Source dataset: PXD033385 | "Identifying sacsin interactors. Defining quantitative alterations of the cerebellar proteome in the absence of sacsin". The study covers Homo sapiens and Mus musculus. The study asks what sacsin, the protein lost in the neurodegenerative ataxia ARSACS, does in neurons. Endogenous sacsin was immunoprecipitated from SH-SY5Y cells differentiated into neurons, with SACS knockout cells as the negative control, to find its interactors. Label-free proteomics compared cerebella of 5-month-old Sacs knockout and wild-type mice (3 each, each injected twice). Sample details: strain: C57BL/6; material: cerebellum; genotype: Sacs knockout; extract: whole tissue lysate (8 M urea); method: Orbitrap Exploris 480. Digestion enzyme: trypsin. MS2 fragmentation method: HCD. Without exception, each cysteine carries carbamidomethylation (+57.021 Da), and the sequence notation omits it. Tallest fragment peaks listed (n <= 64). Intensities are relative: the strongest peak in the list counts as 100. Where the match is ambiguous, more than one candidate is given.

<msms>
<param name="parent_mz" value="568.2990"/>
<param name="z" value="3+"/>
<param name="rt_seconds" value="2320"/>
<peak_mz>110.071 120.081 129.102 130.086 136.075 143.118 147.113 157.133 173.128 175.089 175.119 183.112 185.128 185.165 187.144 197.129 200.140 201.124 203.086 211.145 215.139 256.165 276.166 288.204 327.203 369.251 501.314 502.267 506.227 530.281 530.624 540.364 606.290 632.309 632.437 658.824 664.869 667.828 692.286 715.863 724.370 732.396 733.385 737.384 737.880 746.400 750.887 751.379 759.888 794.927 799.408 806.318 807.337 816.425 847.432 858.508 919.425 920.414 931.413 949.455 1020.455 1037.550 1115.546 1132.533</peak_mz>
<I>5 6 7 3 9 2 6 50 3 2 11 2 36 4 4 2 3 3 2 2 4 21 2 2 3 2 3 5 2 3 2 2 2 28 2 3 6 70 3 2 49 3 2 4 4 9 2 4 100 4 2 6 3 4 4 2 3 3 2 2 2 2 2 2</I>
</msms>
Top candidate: ALALAMERDGSSGGVIR - high, 99%
Intensity explained: 74% | Precursor neutral mass: 1701.875 Da | Residues whose order the peaks leave open: M6-E7, G10-S11, G13-V15
Assignments:
  157.13 a2
  175.09 internal AM-CO
  175.12 y1
  185.13 b2
  203.09 internal AM
  256.17 b3
  288.20 y2
  327.20 internal GGVI
  369.25 b4
  501.31 y5
  502.27 y10^2+
  632.31 y12^2+
  667.83 y13^2+
  715.86 y14-NH3^2+
  724.37 y14^2+
  732.40 y8
  750.89 y15-H2O^2+
  751.38 y15-NH3^2+
  759.89 y15^2+
  816.43 y16^2+
  847.43 y9
  1115.55 b11